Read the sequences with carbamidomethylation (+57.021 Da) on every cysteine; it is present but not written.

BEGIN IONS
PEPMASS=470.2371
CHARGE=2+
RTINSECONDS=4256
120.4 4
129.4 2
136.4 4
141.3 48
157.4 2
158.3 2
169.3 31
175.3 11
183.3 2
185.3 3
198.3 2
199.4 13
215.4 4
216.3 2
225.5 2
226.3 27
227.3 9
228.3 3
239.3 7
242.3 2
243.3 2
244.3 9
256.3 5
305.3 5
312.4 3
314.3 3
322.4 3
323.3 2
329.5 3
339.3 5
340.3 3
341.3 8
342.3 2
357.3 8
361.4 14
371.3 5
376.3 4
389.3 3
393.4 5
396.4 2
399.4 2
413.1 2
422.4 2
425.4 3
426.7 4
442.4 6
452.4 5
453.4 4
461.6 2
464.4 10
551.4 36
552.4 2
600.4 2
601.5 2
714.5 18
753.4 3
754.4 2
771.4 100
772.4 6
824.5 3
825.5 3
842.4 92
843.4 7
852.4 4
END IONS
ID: PAGYSAAFR
Match confidence: 0.99
Molecular formula: C43H62N12O12
Theoretical neutral mass: 938.4610 Da
Precursor error: -1.5 ppm
Explained intensity: 74%
Cleavages seen: 8 of 8
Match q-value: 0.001
Residues the ladder does not order: none
Interpreted peaks: y(7) (771.4); y(8) (842.4); a(2) (141.3); y(5) (551.4); b(2) (169.3); b(3) (226.3); y(6) (714.5); a(4) (361.4); y(1) (175.3); y(4) (464.4); y(8) iso1 (843.4); y(7) iso1 (772.4); b(4)-H2O (371.3); y(2)-NH3 (305.3); y(3) (393.4); y(3)-NH3 (376.3); b(4) (389.3); y(2) (322.4); y(8)-NH3 (825.5); y(7)-H2O (753.4); y(8)-H2O (824.5); y(5) iso1 (552.4); b(7)-H2O (600.4); a(3) (198.3)

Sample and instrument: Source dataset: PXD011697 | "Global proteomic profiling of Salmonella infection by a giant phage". Sample conditions: organism: Salmonella enterica serovar Typhimurium; material: cells; medium: M9CA medium with glucose. Protein cleavage by trypsin. Recorded on Orbitrap Fusion Lumos. Expect fragment mass errors of up to 0.5 m/z.